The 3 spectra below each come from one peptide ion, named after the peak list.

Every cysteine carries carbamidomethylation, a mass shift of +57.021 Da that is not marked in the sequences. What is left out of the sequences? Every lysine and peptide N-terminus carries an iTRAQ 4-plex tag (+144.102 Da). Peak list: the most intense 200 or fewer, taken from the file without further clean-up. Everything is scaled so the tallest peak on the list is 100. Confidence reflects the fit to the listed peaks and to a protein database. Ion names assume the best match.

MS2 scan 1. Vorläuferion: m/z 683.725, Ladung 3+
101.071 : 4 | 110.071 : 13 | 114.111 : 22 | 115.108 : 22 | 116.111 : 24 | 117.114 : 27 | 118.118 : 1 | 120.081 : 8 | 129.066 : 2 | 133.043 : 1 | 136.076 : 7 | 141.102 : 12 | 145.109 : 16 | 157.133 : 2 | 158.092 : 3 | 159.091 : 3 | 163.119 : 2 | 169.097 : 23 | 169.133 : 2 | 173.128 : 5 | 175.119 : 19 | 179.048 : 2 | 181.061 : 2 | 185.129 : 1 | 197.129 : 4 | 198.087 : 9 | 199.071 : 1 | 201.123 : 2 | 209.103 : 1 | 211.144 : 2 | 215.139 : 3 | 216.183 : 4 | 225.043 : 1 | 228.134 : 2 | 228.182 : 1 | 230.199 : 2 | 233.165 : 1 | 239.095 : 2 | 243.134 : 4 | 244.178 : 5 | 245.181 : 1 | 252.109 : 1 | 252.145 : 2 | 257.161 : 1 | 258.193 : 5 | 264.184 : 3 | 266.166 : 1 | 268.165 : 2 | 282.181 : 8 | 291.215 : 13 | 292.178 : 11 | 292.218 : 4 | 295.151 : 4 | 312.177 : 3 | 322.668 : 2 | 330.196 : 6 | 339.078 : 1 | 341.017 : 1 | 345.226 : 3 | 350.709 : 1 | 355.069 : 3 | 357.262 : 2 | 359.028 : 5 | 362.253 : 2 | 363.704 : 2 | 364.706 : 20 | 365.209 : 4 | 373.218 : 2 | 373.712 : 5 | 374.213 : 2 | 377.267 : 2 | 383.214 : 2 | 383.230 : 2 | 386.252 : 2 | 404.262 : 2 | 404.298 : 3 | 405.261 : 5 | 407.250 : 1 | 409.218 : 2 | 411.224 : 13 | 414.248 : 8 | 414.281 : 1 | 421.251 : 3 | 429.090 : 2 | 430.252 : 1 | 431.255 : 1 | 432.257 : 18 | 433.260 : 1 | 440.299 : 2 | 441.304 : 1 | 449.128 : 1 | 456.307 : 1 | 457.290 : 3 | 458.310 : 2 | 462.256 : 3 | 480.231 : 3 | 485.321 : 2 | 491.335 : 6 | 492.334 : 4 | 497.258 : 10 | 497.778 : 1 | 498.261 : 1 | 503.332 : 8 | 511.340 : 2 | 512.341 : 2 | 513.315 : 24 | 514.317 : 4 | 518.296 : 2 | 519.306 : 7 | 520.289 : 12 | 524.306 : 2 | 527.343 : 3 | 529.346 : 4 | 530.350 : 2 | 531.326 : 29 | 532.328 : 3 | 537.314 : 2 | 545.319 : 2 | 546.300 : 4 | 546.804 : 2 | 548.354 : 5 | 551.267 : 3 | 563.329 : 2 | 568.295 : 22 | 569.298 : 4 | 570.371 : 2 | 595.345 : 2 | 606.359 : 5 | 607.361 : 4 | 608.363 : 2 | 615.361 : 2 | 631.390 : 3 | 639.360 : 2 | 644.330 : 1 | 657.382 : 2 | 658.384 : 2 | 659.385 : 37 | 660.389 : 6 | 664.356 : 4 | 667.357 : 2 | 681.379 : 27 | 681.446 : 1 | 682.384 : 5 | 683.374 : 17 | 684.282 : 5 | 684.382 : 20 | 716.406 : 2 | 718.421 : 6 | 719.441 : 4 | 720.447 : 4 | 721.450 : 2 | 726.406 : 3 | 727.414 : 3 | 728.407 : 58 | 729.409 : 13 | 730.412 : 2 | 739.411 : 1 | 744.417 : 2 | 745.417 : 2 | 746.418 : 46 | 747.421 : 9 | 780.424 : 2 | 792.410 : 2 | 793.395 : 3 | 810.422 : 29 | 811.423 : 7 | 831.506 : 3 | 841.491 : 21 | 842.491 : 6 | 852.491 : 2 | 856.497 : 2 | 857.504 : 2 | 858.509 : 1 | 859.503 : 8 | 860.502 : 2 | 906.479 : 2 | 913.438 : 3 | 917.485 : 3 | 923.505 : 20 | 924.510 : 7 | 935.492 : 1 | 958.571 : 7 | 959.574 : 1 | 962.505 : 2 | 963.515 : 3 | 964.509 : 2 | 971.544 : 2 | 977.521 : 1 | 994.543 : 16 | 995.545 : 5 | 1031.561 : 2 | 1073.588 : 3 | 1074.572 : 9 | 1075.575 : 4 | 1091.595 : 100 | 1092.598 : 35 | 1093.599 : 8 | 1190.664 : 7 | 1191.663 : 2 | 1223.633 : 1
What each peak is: 175.119 = y1+; 312.177 = y2+; 383.214 = y3+; 497.258 = y4+; 568.295 = y5+; 681.379 = y6+; 810.422 = y7+; 923.505 = y8+; 462.256 = y8++; 994.543 = y9+; 497.778 = y9++; 1091.595 = y10+; 546.300 = y10++; 1190.664 = y11+; 258.193 = b1+; 345.226 = b2+; 432.257 = b3+; 531.326 = b4+; 659.385 = b5+; 746.418 = b6+; 859.503 = b7+; 958.571 = b8+; 158.092 = y1-NH3+; 295.151 = y2-NH3+; 480.231 = y4-NH3+; 551.267 = y5-NH3+; 664.356 = y6-NH3+; 792.410 = y7-H2O+; 793.395 = y7-NH3+; 906.479 = y8-NH3+; 977.521 = y9-NH3+; 1073.588 = y10-H2O+; 1074.572 = y10-NH3+; 414.248 = b3-H2O+; 513.315 = b4-H2O+; 728.407 = b6-H2O+; 841.491 = b7-H2O+; 230.199 = a1+; 404.262 = a3+; 503.332 = a4+; 631.390 = a5+; 718.421 = a6+; 831.506 = a7+; 141.102 = int. PA-CO; 157.133 = int. AL-CO; 169.097 = int. PA; 169.133 = int. VP-CO; 173.128 = int. SI-CO; 185.129 = int. AL; 197.129 = int. VP; 201.123 = int. SI; 209.103 = int. AH; 215.139 = int. LE-CO; 228.134 = int. VQ; 243.134 = int. LE; 268.165 = int. VPA; 282.181 = int. PAL; 411.224 = int. PALE; 524.306 = int. PALEI; 595.345 = int. PALEIA; 101.071 = imm Q; 110.071 = imm H; 145.109 = whole tag; 114.111 = reporter; 115.108 = reporter; 116.111 = reporter; 117.114 = reporter; 118.118 = reporter isotope; 433.260 = b3+ isotope; 498.261 = y4+ isotope; 514.317 = b4-H2O+ isotope; 532.328 = b4+ isotope; 546.804 = y10++ isotope; 569.298 = y5+ isotope; 660.389 = b5+ isotope; 682.384 = y6+ isotope; 729.409 = b6-H2O+ isotope; 730.412 = b6-H2O+ 2nd isotope; 747.421 = b6+ isotope; 811.423 = y7+ isotope; 842.491 = b7-H2O+ isotope; 860.502 = b7+ isotope; 924.510 = y8+ isotope; 959.574 = b8+ isotope; 995.545 = y9+ isotope; 1075.575 = y10-NH3+ isotope; 1092.598 = y10+ isotope; 1093.599 = y10+ 2nd isotope; 1191.663 = y11+ isotope
Candidate: ISSVQSIVPALEIANAHR
Confidence: firm, 99%
Mods: only the fixed ones; Cleavages seen: 17 of 17; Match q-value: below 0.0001; Species: Mus musculus

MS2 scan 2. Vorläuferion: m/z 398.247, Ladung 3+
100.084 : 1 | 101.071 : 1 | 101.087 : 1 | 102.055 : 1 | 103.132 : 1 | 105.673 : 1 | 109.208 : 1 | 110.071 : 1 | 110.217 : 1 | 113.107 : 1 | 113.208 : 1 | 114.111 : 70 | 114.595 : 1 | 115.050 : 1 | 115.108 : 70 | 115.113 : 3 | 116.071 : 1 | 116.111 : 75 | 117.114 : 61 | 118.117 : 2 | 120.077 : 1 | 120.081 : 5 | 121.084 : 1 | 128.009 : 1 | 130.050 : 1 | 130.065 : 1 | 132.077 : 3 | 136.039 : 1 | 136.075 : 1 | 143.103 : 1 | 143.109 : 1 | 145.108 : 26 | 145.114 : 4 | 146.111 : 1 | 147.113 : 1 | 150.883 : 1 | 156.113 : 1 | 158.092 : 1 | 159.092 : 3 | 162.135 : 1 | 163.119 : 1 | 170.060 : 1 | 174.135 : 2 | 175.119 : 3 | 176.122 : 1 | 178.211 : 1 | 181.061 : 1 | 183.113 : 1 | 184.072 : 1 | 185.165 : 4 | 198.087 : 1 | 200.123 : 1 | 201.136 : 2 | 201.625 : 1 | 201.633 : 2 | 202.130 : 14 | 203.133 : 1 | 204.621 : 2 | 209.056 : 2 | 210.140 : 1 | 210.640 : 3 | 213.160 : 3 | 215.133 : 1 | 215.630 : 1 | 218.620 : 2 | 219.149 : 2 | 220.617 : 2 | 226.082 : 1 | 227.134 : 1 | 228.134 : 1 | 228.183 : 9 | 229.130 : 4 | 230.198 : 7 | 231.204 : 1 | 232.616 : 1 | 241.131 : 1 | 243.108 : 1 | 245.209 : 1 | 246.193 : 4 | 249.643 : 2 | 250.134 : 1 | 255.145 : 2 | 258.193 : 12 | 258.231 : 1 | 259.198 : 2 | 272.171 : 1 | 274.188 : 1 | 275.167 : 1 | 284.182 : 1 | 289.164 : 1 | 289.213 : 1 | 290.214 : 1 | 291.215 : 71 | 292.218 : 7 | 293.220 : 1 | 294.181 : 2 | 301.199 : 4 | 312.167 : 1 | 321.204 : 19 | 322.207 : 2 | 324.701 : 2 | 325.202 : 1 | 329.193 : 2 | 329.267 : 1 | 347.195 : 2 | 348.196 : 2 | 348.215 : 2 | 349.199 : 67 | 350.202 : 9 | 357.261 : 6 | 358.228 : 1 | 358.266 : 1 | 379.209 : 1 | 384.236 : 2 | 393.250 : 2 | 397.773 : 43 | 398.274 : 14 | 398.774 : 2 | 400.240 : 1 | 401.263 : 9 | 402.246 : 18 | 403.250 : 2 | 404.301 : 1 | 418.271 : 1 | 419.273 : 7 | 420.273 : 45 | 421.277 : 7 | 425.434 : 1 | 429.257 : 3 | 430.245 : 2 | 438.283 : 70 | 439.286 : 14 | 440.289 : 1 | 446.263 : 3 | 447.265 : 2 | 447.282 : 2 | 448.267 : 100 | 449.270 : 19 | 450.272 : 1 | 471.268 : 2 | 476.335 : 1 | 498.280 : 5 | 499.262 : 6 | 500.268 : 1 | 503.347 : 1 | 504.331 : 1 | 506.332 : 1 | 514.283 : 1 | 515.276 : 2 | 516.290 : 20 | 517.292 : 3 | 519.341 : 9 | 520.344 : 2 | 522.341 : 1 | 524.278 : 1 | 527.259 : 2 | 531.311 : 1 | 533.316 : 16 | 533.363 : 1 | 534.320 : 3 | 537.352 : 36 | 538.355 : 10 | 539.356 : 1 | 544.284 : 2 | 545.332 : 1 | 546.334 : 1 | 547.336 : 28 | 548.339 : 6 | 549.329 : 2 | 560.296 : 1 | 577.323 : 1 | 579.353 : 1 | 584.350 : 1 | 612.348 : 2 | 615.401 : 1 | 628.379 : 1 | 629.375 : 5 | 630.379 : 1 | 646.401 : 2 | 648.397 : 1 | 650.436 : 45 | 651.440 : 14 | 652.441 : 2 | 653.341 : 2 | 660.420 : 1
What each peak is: 291.215 = y1+; 419.273 = y2+; 210.140 = y2++; 533.316 = y3+; 646.401 = y4+; 202.130 = b1+; 349.199 = b2+; 448.267 = b3+; 547.336 = b4+; 660.420 = b5+; 274.188 = y1-NH3+; 401.263 = y2-H2O+; 402.246 = y2-NH3+; 201.625 = y2-NH3++; 516.290 = y3-NH3+; 629.375 = y4-NH3+; 174.135 = a1+; 321.204 = a2+; 420.273 = a3+; 519.341 = a4+; 185.165 = int. VI-CO; 213.160 = int. VI; 228.134 = int. IN; 243.108 = int. NQ; 101.071 = imm Q; 120.081 = imm F; 145.108 = whole tag; 114.111 = reporter; 115.108 = reporter; 115.113 = reporter; 116.111 = reporter; 117.114 = reporter; 118.117 = reporter isotope; 121.084 = imm F isotope; 146.111 = whole tag isotope; 203.133 = b1+ isotope; 292.218 = y1+ isotope; 293.220 = y1+ 2nd isotope; 322.207 = a2+ isotope; 350.202 = b2+ isotope; 403.250 = y2-NH3+ isotope; 421.277 = a3+ isotope; 449.270 = b3+ isotope; 450.272 = b3+ 2nd isotope; 517.292 = y3-NH3+ isotope; 520.344 = a4+ isotope; 534.320 = y3+ isotope; 548.339 = b4+ isotope; 630.379 = y4-NH3+ isotope
Candidate: GFVVINQK
Confidence: firm, 99%
Mods: only the fixed ones; Cleavages seen: 7 of 7; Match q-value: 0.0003

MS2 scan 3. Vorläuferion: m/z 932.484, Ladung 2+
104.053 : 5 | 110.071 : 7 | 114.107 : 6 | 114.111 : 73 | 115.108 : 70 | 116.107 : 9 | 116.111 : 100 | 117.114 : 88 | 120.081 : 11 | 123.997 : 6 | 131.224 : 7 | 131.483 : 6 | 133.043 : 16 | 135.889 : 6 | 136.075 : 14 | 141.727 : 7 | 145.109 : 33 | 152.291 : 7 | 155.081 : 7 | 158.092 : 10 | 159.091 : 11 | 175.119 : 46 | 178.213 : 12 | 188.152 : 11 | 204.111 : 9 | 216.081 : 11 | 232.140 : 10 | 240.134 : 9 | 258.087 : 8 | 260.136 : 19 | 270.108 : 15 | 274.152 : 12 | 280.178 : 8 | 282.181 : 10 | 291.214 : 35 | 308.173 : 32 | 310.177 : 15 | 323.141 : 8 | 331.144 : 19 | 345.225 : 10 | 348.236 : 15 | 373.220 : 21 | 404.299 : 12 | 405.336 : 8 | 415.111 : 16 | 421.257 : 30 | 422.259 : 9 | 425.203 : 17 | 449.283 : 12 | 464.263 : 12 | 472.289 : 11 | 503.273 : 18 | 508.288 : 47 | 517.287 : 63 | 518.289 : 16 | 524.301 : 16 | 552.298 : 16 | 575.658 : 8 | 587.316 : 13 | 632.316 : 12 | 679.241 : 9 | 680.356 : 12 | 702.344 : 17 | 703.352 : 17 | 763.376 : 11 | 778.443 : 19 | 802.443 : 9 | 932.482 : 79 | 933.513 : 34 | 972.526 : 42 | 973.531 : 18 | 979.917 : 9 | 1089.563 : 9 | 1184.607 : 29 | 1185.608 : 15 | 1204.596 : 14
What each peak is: 175.119 = y1+; 232.140 = y2+; 517.287 = y4+; 632.316 = y5+; 972.526 = y9+; 1184.607 = y11+; 308.173 = b1+; 421.257 = b2+; 552.298 = b3+; 680.356 = b4+; 158.092 = y1-NH3+; 280.178 = a1+; 524.301 = a3+; 932.482 = precursor++; 270.108 = int. PDG; 104.053 = imm M; 136.075 = imm Y; 159.091 = imm W; 145.109 = whole tag; 114.107 = reporter; 114.111 = reporter; 115.108 = reporter; 116.107 = reporter; 116.111 = reporter; 117.114 = reporter; 422.259 = b2+ isotope; 518.289 = y4+ isotope; 973.531 = y9+ isotope; 1185.608 = y11+ isotope
Candidate: YLMQPDGLAVDWVGR
Confidence: firm, 99%
Mods: only the fixed ones; Cleavages seen: 9 of 14; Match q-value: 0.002; Species: Mus musculus

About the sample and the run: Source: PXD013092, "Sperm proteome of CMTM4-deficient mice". Origin (species): Mus musculus. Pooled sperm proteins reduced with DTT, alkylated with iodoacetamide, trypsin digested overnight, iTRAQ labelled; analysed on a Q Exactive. Sample conditions: material: sperm; itraq mix: Cmtm4 knockout and wild type. Proteolytic enzyme: trypsin. Instrument = Q Exactive.